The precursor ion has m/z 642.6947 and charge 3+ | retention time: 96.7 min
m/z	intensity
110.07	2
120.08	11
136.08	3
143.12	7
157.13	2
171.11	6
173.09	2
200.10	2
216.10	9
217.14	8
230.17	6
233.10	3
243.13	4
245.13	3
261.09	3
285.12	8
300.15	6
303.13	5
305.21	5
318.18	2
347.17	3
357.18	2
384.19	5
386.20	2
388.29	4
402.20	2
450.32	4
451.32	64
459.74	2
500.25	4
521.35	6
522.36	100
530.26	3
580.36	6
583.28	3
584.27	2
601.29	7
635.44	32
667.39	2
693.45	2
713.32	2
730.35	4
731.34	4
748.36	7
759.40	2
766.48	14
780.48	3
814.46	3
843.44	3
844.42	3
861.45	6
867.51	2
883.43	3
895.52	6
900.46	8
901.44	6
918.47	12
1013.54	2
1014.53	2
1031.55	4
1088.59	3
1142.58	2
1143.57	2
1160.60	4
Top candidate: TNSVQAFLGLEMLAK(tmtpro) - 0.99
Monoisotopic mass: 1925.0617 Da | Error: +0.3 ppm | Backbone bonds with an ion: 13 of 14 | Taxon: Rattus norvegicus
Fragment annotation:
110.07	2	?
120.08	11	Imm-F
136.08	3	?
143.12	7	internal LG-CO
157.13	2	?
171.11	6	internal LG
173.09	2	?
200.10	2	internal QA
216.10	9	b2
217.14	8	internal ML-CO
230.17	6	?
233.10	3	internal EM-CO
243.13	4	internal LE
245.13	3	internal ML
261.09	3	internal EM
285.12	8	b3-H2O
300.15	6	internal GLE
303.13	5	b3
305.21	5	intact tag
318.18	2	internal FLG
347.17	3	internal QAF
357.18	2	?
384.19	5	b4-H2O
386.20	2	internal SVQA
388.29	4	?
402.20	2	b4
450.32	4	?
451.32	64	y1
459.74	2	?
500.25	4	?
521.35	6	?
522.36	100	y2
530.26	3	b5
580.36	6	?
583.28	3	b6-H2O
584.27	2	b6-NH3
601.29	7	b6
635.44	32	y3
667.39	2	?
693.45	2	?
713.32	2	?
730.35	4	b7-H2O
731.34	4	b7-NH3
748.36	7	b7
759.40	2	?
766.48	14	y4
780.48	3	?
814.46	3	?
843.44	3	b8-H2O
844.42	3	b8-NH3
861.45	6	b8
867.51	2	?
883.43	3	?
895.52	6	y5
900.46	8	b9-H2O
901.44	6	b9-NH3
918.47	12	b9
1013.54	2	b10-H2O
1014.53	2	b10-NH3
1031.55	4	b10
1088.59	3	?
1142.58	2	b11-H2O
1143.57	2	b11-NH3
1160.60	4	b11

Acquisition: Sample organism: Rattus norvegicus. Conditions of this sample: material: hippocampus; time: young adult (8 weeks old at start); tmt mix: ethanol gavage and water gavage rats; fraction: 11. The peptides result from digestion with trypsin. What were the spectra measured on? Q Exactive HF.